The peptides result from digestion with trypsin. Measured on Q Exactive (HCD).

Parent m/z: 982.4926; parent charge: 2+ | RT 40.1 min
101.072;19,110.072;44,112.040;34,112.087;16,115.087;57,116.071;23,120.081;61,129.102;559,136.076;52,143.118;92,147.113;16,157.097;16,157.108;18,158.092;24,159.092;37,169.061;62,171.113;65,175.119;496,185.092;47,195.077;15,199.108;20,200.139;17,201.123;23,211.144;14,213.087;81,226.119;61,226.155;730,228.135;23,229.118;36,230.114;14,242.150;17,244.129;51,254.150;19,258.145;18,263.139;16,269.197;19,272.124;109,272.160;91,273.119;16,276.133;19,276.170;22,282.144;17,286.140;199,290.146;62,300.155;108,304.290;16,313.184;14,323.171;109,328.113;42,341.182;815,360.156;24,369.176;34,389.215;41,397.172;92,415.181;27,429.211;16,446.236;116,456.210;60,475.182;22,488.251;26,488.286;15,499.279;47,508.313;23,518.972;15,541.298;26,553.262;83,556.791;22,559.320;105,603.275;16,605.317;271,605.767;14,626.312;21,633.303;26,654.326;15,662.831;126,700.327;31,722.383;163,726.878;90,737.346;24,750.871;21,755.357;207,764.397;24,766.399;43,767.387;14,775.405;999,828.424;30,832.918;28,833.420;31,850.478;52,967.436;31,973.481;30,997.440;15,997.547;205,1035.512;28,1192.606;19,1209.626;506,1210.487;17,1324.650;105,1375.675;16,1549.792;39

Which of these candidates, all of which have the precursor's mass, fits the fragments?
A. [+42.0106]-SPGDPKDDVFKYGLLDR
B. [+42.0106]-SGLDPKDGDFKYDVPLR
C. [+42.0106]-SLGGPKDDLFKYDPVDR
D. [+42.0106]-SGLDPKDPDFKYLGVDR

It's D: [+42.0106]-SGLDPKDPDFKYLGVDR.

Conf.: secure
Ion assignments: [(175.119, "y(1)"), (290.146, "y(2)"), (389.215, "y(3)"), (446.236, "y(4)"), (559.320, "y(5)"), (722.383, "y(6)"), (850.478, "y(7)"), (997.547, "y(8)"), (499.279, "y(8)^2+"), (556.791, "y(9)^2+"), (1209.626, "y(10)"), (605.317, "y(10)^2+"), (1324.650, "y(11)"), (662.831, "y(11)^2+"), (726.878, "y(12)^2+"), (1549.792, "y(13)"), (775.405, "y(13)^2+"), (832.918, "y(14)^2+"), (300.155, "b(3)"), (415.181, "b(4)"), (755.357, "b(7)"), (967.436, "b(9)"), (157.108, "y(1)-H2O"), (158.092, "y(1)-NH3"), (273.119, "y(2)-NH3"), (429.211, "y(4)-NH3"), (1192.606, "y(10)-NH3"), (766.399, "y(13)-H2O^2+"), (169.061, "b(2)-H2O"), (282.144, "b(3)-H2O"), (397.172, "b(4)-H2O"), (737.346, "b(7)-H2O"), (750.871, "b(13)-H2O^2+"), (272.160, "a(3)"), (973.481, "parent-H2O^2+"), (129.102, "internal GV-CO"), (143.118, "internal GL-CO"), (157.097, "internal GV"), (171.113, "internal GL"), (185.092, "internal DP-CO"), (201.123, "internal LD-CO"), (213.087, "internal DP"), (226.155, "internal PK"), (229.118, "internal LD"), (244.129, "internal KD"), (272.124, "internal GVD"), (276.170, "internal FK"), (286.140, "internal GLD"), (328.113, "internal DPD"), (341.182, "internal DPK"), (360.156, "internal PDF"), (456.210, "internal DPKD"), (475.182, "internal DPDF"), (488.251, "internal PDFK"), (553.262, "internal PKDPD"), (700.327, "internal PKDPDF"), (764.397, "internal PDFKYL"), (112.087, "immonium R-NH3"), (120.081, "immonium F"), (136.076, "immonium Y"), (833.420, "y(14)^2+ iso1")]